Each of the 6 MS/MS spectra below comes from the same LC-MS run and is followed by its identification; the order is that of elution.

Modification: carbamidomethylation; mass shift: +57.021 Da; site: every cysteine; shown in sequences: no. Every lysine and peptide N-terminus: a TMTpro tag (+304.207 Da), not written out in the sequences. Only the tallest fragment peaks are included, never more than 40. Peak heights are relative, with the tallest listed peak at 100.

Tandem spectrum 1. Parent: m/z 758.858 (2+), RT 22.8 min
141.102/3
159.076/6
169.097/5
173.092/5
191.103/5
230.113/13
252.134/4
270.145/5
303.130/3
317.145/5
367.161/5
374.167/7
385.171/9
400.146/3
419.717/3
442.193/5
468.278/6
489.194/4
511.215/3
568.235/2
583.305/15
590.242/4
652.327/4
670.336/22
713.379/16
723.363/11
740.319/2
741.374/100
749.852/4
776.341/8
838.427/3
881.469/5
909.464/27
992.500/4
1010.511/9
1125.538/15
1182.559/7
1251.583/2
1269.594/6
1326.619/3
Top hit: YDSAPATDGSGTA (prob. 0.99)
Formula: C57[13C]7H98N14[15N]2O26; Intensity explained: 95%; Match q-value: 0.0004; Protein: Streptavidin (P22629); Specificity: one end was not made by the enzyme
Assigned peaks:
141.102/3 "int AP-CO"
159.076/6 "int SA"
169.097/5 "int AP"
173.092/5 "y2-H2O"
191.103/5 "y2"
230.113/13 "y3-H2O"
252.134/4 "int PAT-H2O"
270.145/5 "int PAT"
303.130/3 "int GSGT"
317.145/5 "y4-H2O"
367.161/5 "none"
374.167/7 "y5-H2O"
385.171/9 "int PATD"
400.146/3 "none"
419.717/3 "none"
442.193/5 "int PATDG"
468.278/6 "b1"
489.194/4 "y6-H2O"
511.215/3 "none"
568.235/2 "none"
583.305/15 "b2"
590.242/4 "y7-H2O"
652.327/4 "b3-H2O"
670.336/22 "b3"
713.379/16 "a4"
723.363/11 "b4-H2O"
740.319/2 "none"
741.374/100 "b4"
749.852/4 "precursor-H2O 2+"
776.341/8 "y9"
838.427/3 "b5"
881.469/5 "a6"
909.464/27 "b6"
992.500/4 "b7-H2O"
1010.511/9 "b7"
1125.538/15 "b8"
1182.559/7 "b9"
1251.583/2 "b10-H2O"
1269.594/6 "b10"
1326.619/3 "b11"

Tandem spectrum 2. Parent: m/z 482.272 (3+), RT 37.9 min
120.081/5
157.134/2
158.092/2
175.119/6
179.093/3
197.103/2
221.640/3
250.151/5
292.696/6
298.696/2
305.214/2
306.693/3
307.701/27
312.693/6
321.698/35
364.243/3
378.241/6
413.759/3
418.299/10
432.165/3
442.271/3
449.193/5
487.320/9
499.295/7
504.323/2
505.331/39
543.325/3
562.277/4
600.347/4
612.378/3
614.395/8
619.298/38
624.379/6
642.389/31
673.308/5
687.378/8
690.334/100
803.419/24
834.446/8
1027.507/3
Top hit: LSHIAGLCNR (prob. 0.99)
Formula: C55[13C]7H106N18[15N]2O17S; Intensity explained: 78%; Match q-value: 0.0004; Protein: Sodium/potassium-transporting ATPase subunit alpha-3 (Atp1a3, Q6PIC6); Specificity: one end was not made by the enzyme
Assigned peaks:
120.081/5 "none"
157.134/2 "none"
158.092/2 "y1-NH3"
175.119/6 "y1"
179.093/3 "none"
197.103/2 "none"
221.640/3 "none"
250.151/5 "none"
292.696/6 "none"
298.696/2 "none"
305.214/2 "tag ion"
306.693/3 "none"
307.701/27 "none"
312.693/6 "b3-H2O 2+"
321.698/35 "b3 2+"
364.243/3 "none"
378.241/6 "b4 2+"
413.759/3 "b5 2+"
418.299/10 "b1"
432.165/3 "y3-NH3"
442.271/3 "b6 2+"
449.193/5 "y3"
487.320/9 "b2-H2O"
499.295/7 "none"
504.323/2 "none"
505.331/39 "b2"
543.325/3 "none"
562.277/4 "y4"
600.347/4 "none"
612.378/3 "none"
614.395/8 "a3"
619.298/38 "y5"
624.379/6 "b3-H2O"
642.389/31 "b3"
673.308/5 "y6-NH3"
687.378/8 "none"
690.334/100 "y6"
803.419/24 "y7"
834.446/8 "none"
1027.507/3 "y9"

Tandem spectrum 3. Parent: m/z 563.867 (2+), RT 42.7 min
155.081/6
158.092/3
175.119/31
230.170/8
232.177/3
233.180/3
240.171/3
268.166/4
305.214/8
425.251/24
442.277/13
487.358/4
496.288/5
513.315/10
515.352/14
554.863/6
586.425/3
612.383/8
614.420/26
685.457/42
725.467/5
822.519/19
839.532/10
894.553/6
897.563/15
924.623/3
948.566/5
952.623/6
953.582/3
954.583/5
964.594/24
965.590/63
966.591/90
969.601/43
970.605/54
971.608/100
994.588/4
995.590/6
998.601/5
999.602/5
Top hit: PLVAPGIR (prob. 0.99)
Formula: C46[13C]7H92N12[15N]2O12; Intensity explained: 33%; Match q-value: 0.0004; Protein: ATP-sensitive inward rectifier potassium channel 10 (Kcnj10, Q9JM63)
Assigned peaks:
155.081/6 "none"
158.092/3 "y1-NH3"
175.119/31 "y1"
230.170/8 "none"
232.177/3 "none"
233.180/3 "none"
240.171/3 "none"
268.166/4 "int VAP"
305.214/8 "tag ion"
425.251/24 "y4-NH3"
442.277/13 "y4"
487.358/4 "a2"
496.288/5 "y5-NH3"
513.315/10 "y5"
515.352/14 "b2"
554.863/6 "precursor-H2O 2+"
586.425/3 "a3"
612.383/8 "y6"
614.420/26 "b3"
685.457/42 "b4"
725.467/5 "y7"
822.519/19 "none"
839.532/10 "b6"
894.553/6 "none"
897.563/15 "none"
924.623/3 "a7"
948.566/5 "none"
952.623/6 "b7"
953.582/3 "none"
954.583/5 "none"
964.594/24 "none"
965.590/63 "none"
966.591/90 "none"
969.601/43 "none"
970.605/54 "none"
971.608/100 "none"
994.588/4 "none"
995.590/6 "none"
998.601/5 "none"
999.602/5 "none"

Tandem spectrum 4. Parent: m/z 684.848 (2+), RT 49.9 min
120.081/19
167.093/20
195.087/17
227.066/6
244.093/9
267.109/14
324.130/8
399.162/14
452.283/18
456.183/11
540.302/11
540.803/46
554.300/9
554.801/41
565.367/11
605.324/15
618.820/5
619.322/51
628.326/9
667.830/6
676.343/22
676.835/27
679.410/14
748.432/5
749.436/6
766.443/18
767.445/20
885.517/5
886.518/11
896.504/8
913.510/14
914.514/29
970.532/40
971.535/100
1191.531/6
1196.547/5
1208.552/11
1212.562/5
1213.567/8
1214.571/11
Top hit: FINSFGHEN (prob. 0.99)
Formula: C56[13C]7H90N14[15N]2O18; Intensity explained: 28%; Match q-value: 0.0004; Protein: Neurocan core protein (Ncan, P55066); Specificity: one end was not made by the enzyme
Assigned peaks:
120.081/19 "Imm-F"
167.093/20 "none"
195.087/17 "none"
227.066/6 "none"
244.093/9 "y2-H2O"
267.109/14 "none"
324.130/8 "int GHE"
399.162/14 "y3"
452.283/18 "b1"
456.183/11 "y4"
540.302/11 "none"
540.803/46 "none"
554.300/9 "b7 2+"
554.801/41 "none"
565.367/11 "b2"
605.324/15 "none"
618.820/5 "b8 2+"
619.322/51 "none"
628.326/9 "none"
667.830/6 "none"
676.343/22 "none"
676.835/27 "none"
679.410/14 "b3"
748.432/5 "b4-H2O"
749.436/6 "none"
766.443/18 "b4"
767.445/20 "none"
885.517/5 "a5"
886.518/11 "none"
896.504/8 "none"
913.510/14 "b5"
914.514/29 "none"
970.532/40 "b6"
971.535/100 "none"
1191.531/6 "none"
1196.547/5 "none"
1208.552/11 "none"
1212.562/5 "none"
1213.567/8 "none"
1214.571/11 "none"

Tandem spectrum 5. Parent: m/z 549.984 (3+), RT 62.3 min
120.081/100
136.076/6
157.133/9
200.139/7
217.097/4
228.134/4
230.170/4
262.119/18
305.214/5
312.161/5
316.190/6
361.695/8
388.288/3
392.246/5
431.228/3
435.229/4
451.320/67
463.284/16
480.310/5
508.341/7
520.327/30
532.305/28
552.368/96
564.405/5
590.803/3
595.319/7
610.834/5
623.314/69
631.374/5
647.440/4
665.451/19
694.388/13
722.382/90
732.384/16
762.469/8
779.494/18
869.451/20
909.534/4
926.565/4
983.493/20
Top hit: SACVFNLTK (prob. 0.99)
Formula: C61[13C]14H124N14[15N]4O20S; Intensity explained: 79%; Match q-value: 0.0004; Protein: Protein zyg-11 homolog B (Zyg11b, Q3UFS0); Specificity: one end was not made by the enzyme
Assigned peaks:
120.081/100 "Imm-F"
136.076/6 "none"
157.133/9 "none"
200.139/7 "int NL-CO"
217.097/4 "none"
228.134/4 "int NL"
230.170/4 "none"
262.119/18 "int FN"
305.214/5 "tag ion"
312.161/5 "none"
316.190/6 "none"
361.695/8 "none"
388.288/3 "none"
392.246/5 "b1"
431.228/3 "none"
435.229/4 "none"
451.320/67 "y1"
463.284/16 "b2"
480.310/5 "none"
508.341/7 "none"
520.327/30 "none"
532.305/28 "none"
552.368/96 "y2"
564.405/5 "none"
590.803/3 "none"
595.319/7 "a3"
610.834/5 "none"
623.314/69 "b3"
631.374/5 "none"
647.440/4 "y3-H2O"
665.451/19 "y3"
694.388/13 "a4"
722.382/90 "b4"
732.384/16 "none"
762.469/8 "y4-NH3"
779.494/18 "y4"
869.451/20 "b5"
909.534/4 "y5-NH3"
926.565/4 "y5"
983.493/20 "b6"

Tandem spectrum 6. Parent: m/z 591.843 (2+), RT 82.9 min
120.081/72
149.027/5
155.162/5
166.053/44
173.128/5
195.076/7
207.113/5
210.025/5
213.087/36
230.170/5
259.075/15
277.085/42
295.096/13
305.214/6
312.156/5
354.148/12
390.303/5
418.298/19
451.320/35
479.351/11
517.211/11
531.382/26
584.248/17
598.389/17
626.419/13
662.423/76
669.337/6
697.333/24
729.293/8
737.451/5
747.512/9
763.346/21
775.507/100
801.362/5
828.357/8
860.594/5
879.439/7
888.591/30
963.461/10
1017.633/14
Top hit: LLMLIEM[Oxidation] (prob. 0.99)
Formula: C47[13C]7H96N8[15N]2O14S2; Intensity explained: 51%; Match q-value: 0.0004; Protein: Vesicle-fusing ATPase (Nsf, P46460); Specificity: one end was not made by the enzyme
Assigned peaks:
120.081/72 "none"
149.027/5 "none"
155.162/5 "none"
166.053/44 "y1"
173.128/5 "none"
195.076/7 "none"
207.113/5 "none"
210.025/5 "none"
213.087/36 "none"
230.170/5 "none"
259.075/15 "none"
277.085/42 "y2-H2O"
295.096/13 "y2"
305.214/6 "tag ion"
312.156/5 "none"
354.148/12 "none"
390.303/5 "a1"
418.298/19 "b1"
451.320/35 "none"
479.351/11 "none"
517.211/11 "none"
531.382/26 "b2"
584.248/17 "none"
598.389/17 "none"
626.419/13 "none"
662.423/76 "b3"
669.337/6 "none"
697.333/24 "none"
729.293/8 "none"
737.451/5 "none"
747.512/9 "a4"
763.346/21 "none"
775.507/100 "b4"
801.362/5 "none"
828.357/8 "none"
860.594/5 "a5"
879.439/7 "none"
888.591/30 "b5"
963.461/10 "none"
1017.633/14 "b6"

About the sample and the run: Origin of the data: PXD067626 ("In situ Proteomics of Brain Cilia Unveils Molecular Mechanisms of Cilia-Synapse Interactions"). The origin of the sample is Mus musculus. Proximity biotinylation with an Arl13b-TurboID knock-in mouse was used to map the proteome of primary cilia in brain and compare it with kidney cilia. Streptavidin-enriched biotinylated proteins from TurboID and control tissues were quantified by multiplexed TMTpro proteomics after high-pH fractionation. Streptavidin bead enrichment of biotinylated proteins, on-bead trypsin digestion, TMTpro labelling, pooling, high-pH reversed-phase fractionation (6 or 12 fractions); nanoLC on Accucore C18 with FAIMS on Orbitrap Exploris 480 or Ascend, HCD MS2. Sample details: extract: streptavidin-enriched biotinylated proteins; fraction: fraction 10. The proteins had been digested by trypsin. MS/MS fragmentation: HCD.